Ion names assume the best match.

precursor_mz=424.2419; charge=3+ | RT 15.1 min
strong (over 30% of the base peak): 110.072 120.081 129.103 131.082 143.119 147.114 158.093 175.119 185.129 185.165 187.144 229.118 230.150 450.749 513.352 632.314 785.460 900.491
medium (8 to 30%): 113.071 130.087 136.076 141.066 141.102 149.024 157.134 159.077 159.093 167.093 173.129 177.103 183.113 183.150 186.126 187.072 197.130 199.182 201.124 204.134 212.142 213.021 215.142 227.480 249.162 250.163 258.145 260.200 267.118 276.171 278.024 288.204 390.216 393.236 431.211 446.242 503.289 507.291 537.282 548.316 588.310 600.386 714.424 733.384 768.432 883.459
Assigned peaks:
- 175.12: y1 +R
- 513.35: y4 +PLK
- 600.39: y5 +S
- 714.42: y6 +N
- 785.46: y7 +A
- 393.24: y7(2+)
- 900.49: y8 +D
- 450.75: y8(2+)
- 507.29: y9(2+) +I
- 159.08: b1 +(cam)-T
- 258.15: b2 +V
- 158.09: y1-NH3
- 768.43: y7-NH3
- 883.46: y8-NH3
- 548.32: y10-NH3(2+)
- 131.08: a1
- 230.15: a2
Leading candidate: (cam)-TVIDANSPLKR
Confidence: probable, 85%
Other possibilities: another sequence or form (outside chance, 15%)
Modifications: carbamidomethylation on the N-terminus | Chemical formula: C54H95N17O18 | Intensity explained: 38% | Bonds covered: 8 of 10 | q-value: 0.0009 | Measured neutral mass: 1269.704 Da

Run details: The sample was digested using trypsin. The peptide ions were fragmented by HCD; the mass spectrometer was Q Exactive HF.